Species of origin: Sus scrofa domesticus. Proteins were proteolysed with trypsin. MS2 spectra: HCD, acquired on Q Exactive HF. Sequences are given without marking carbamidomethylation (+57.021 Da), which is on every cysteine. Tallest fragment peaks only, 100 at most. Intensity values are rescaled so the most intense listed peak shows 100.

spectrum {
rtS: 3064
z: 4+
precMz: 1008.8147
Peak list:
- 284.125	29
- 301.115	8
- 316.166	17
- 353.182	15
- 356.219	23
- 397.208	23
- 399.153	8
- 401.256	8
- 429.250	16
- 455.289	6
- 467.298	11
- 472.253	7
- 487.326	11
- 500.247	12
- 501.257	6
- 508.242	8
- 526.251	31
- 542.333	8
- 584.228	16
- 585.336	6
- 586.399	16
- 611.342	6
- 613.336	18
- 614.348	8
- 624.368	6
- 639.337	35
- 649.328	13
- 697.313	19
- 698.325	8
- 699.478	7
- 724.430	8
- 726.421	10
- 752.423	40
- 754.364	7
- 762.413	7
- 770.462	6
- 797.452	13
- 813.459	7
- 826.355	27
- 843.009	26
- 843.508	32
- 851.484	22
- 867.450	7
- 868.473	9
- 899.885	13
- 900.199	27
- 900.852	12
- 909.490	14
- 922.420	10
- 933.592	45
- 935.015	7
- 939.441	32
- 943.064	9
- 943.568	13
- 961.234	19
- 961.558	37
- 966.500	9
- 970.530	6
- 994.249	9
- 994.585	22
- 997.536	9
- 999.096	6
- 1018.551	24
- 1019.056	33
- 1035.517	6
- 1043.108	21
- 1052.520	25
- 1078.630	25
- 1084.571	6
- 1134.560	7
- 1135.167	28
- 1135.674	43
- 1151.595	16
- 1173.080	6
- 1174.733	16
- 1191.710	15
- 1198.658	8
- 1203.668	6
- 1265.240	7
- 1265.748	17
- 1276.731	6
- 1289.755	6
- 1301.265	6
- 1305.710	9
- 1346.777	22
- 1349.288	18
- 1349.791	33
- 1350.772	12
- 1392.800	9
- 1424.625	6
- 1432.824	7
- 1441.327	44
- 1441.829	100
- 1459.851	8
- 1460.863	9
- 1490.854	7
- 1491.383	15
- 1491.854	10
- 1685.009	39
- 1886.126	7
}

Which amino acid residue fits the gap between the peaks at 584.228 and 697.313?
For a gap of 113.085, the match is leucine or isoleucine (L/I), with residue mass 113.084.

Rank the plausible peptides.
NADPGELELIVPSPAFILAAESLPKIGDLQPHIVNLLK
Est. probability: 99%

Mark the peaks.
- 284.125: internal-ADP
- 301.115: b3
- 316.166: internal-PAF
- 353.182: internal-PSPA
- 356.219: internal-LEL
- 397.208: internal-PGEL
- 399.153: internal-DPGE
- 429.250: internal-PAFI
- 455.289: internal-ELIV
- 467.298: y8++
- 487.326: y4
- 500.247: internal-PSPAF
- 526.251: internal-PGELE
- 542.333: internal-PAFIL
- 584.228: b6
- 586.399: y5
- 613.336: internal-PSPAFI
- 624.368: internal-PKIGDL
- 639.337: internal-PGELEL
- 697.313: b7
- 699.478: y6
- 826.355: b8
- 843.009: y15++
- 843.508: y15++ M+1
- 922.420: b9-NH3
- 933.592: y8
- 939.441: b9
- 943.064: y17++
- 943.568: y17++ M+1
- 961.234: y27+++
- 994.249: y28+++
- 994.585: y28+++ M+1
- 1043.108: y19++
- 1052.520: b10
- 1078.630: y20++
- 1134.560: b11-NH3
- 1135.167: y21++
- 1135.674: y21++ M+1
- 1151.595: b11
- 1174.733: y10
- 1191.710: y22++
- 1265.240: y23++
- 1265.748: y23++ M+1
- 1289.755: y11
- 1346.777: y12
- 1349.288: y25++
- 1349.791: y25++ M+1
- 1392.800: y26++
- 1432.824: y27-NH3++
- 1441.327: y27++
- 1441.829: y13-H2O
- 1459.851: y13
- 1460.863: y13 M+1
- 1490.854: y28++
- 1685.009: y15

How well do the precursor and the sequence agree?
Since the calculated m/z is 1008.8160, the error works out to -1.2 ppm.

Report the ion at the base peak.
It is y13-H2O at m/z 1441.829: the last 13 residues (IGDLQPHIVNLLK), charge 1+ after loss of water.